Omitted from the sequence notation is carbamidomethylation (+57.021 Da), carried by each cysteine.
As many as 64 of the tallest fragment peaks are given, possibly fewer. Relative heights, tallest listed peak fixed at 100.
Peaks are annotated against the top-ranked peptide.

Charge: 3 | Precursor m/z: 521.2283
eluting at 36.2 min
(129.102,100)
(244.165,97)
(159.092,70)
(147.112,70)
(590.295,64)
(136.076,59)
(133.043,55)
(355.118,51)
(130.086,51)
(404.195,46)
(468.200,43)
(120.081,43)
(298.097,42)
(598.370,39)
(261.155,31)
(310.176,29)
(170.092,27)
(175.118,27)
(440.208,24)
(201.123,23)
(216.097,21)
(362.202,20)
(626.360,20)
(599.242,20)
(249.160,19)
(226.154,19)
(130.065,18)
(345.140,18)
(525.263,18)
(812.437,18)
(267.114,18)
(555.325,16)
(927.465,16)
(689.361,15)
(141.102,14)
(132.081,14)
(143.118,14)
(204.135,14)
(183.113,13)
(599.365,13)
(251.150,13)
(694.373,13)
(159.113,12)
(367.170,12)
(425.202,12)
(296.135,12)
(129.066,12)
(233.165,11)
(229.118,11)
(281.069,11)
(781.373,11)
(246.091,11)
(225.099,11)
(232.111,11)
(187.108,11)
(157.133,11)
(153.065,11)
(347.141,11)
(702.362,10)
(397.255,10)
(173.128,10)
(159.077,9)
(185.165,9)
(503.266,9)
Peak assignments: 147.112 y1 +K, 244.165 y2 +P, 404.195 y3 +C, 503.266 y4 +V, 590.295 y5 +S, 689.361 y6 +V, 425.202 y7^2+ +C, 298.097 b2 +CH, 355.118 b3 +G, 468.200 b4 +I, 599.242 b5 +M, 129.102 y1-18, 130.086 y1-17, 226.154 y2-18, 133.043 a1, 440.208 a4
Top candidate: CHGIMNCVSVCPK
How sure: firm, 99%
Calculated mass: 1560.6669 Da | Precursor error: -2.5 ppm | Intensity explained: 45% | Backbone bonds with an ion: 11 of 12 | Protein match: Succinate dehydrogenase iron-sulfur subunit (sdhB, B4ESQ8) | Organism: Proteus mirabilis
Looks chimeric with: IDWAASHIK [z=2] - 229.118 b2, 397.255 y3, 555.325 y5, 626.360 y6, 812.437 y7, 927.465 y8

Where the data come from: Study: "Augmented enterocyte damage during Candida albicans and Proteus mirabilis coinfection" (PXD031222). Organisms in this study: Candida albicans and Proteus mirabilis HI4320. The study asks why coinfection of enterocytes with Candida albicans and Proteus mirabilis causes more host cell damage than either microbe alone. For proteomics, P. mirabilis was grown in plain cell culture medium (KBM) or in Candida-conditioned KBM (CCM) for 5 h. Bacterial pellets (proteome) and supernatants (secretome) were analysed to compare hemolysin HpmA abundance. Experimental condition: strain: HI4320; medium: KBM cell culture medium; treatment: none (unconditioned medium); time: 5 h. Proteins were proteolysed with trypsin. Measured on Q Exactive HF.